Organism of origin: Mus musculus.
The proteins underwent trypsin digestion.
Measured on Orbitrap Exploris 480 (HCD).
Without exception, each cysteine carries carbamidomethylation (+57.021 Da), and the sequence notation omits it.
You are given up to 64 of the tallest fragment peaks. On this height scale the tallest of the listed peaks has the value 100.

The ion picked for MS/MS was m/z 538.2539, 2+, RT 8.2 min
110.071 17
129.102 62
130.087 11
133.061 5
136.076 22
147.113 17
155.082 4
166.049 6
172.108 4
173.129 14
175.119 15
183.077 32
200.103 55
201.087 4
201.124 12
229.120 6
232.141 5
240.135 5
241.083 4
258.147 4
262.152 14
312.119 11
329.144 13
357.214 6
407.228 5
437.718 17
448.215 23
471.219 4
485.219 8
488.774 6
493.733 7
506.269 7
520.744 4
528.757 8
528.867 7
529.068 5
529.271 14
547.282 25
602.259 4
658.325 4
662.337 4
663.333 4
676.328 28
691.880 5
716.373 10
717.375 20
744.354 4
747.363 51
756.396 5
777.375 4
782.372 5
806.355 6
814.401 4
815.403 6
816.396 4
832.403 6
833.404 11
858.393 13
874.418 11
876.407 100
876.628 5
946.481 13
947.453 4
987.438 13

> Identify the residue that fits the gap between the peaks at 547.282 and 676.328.
Gap of 129.046 observed, consistent with residue mass 129.043 for glutamate (E).

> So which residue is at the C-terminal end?
Arginine [R].

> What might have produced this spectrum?
  AQEAEVGESR (99%)

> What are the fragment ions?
{"a2": 172.108, "y1": 175.119, "b2-NH3": 183.077, "b2": 200.103, "internal EA": 201.087, "internal EV-CO": 201.124, "internal EV": 229.120, "y2": 262.152, "b3-NH3": 312.119, "b3": 329.144, "y4": 448.215, "y9-H2O^2": 493.733, "y5-H2O": 529.271, "y5": 547.282, "y6": 676.328, "y7": 747.363, "y8-H2O": 858.393, "y8": 876.407, "y9-NH3": 987.438}

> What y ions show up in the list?
y1, y2, y4, y5, y6, y7 and y8.

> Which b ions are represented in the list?
b2 and b3.

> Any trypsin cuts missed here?
Zero.